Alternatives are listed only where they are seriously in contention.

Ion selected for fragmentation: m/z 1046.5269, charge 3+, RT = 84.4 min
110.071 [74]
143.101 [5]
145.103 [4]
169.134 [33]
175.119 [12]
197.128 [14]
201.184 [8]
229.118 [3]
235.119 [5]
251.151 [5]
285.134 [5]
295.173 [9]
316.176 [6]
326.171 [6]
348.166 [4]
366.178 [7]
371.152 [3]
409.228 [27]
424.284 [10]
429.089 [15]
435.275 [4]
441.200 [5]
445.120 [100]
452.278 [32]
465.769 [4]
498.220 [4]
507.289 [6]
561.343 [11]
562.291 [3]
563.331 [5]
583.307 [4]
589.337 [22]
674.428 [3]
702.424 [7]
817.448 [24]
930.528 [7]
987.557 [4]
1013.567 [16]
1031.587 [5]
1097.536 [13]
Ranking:
- (+304.21)-FHLDLTHPVEDGIFDSGNFEQFLR [90%]
Mods: an iTRAQ 8-plex tag on the N-terminus
Calculated mass: 3136.5561 Da
Precursor error: +0.9 ppm
Share of listed intensity explained: 70%
Bonds covered: 10 of 23
Residues whose order the peaks leave open: H7-D15, S16-E20, F22-L23
Peak identities:
m/z 175.119: y1
m/z 435.275: y3
m/z 563.331: y4
m/z 1097.536: y9
m/z 452.278: b1
m/z 589.337: b2
m/z 295.173: b2++
m/z 702.424: b3
m/z 817.448: b4
m/z 409.228: b4++
m/z 930.528: b5
m/z 465.769: b5++
m/z 1031.587: b6
m/z 1013.567: b6-H2O
m/z 507.289: b6-H2O++
m/z 424.284: a1
m/z 561.343: a2
m/z 674.428: a3
m/z 169.134: int. PV-CO
m/z 197.128: int. PV
m/z 229.118: int. LD
m/z 235.119: int. HP
m/z 251.151: int. HL
m/z 326.171: int. PVE
m/z 366.178: int. HLD
m/z 441.200: int. PVED
m/z 498.220: int. PVEDG
m/z 110.071: H immonium

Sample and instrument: The sample analysed here came from Rattus rattus. Recorded for this sample: material: INS-1E insulinoma cells; strain: INS-1E. Proteins were proteolysed with trypsin. MS2 spectra: HCD, acquired on LTQ Orbitrap Velos.